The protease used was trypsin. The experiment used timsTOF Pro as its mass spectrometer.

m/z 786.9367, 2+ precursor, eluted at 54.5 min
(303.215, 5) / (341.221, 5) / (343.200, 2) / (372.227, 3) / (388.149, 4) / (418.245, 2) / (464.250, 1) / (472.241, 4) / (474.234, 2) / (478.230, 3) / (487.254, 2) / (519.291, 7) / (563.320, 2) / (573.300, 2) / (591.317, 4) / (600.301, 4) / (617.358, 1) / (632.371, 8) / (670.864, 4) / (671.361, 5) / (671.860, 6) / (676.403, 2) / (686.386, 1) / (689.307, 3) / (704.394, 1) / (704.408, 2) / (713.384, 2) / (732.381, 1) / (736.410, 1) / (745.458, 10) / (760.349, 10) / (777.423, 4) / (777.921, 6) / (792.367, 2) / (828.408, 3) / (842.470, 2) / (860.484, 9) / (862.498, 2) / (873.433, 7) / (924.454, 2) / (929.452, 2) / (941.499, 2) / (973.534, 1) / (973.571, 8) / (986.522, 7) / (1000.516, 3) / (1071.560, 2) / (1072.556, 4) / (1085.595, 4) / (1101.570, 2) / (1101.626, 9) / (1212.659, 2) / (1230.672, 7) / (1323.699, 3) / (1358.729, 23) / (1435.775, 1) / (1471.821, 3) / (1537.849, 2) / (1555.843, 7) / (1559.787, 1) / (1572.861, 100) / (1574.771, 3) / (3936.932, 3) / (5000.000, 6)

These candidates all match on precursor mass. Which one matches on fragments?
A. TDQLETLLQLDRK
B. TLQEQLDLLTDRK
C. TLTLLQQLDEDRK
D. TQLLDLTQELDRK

B - TLQEQLDLLTDRK.

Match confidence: high
What each peak is:
| m/z | ion |
|---|---|
| 1572.861 | p |
| 1358.729 | y11 |
| 745.458 | y6 |
| 860.484 | y7 |
| 1101.626 | y9 |
| 973.571 | y8 |
| 632.371 | y5 |
| 519.291 | y4 |
| 1230.672 | y10 |
| 777.921 | p-H2O 2+ |
| 671.860 | y11-NH3 2+ iso1 |
| 303.215 | y2 |
| 671.361 | y11-NH3 2+ |
| 600.301 | b5 |
| 670.864 | y11-H2O 2+ |
| 472.241 | b4 |
| 1471.821 | y12 |
| 828.408 | b7 |
| 343.200 | b3 |
| 842.470 | y7-H2O |
| 1212.659 | y10-H2O |
| 941.499 | b8 |
| 418.245 | y3 |
| 713.384 | b6 |
| 736.410 | y12 2+ |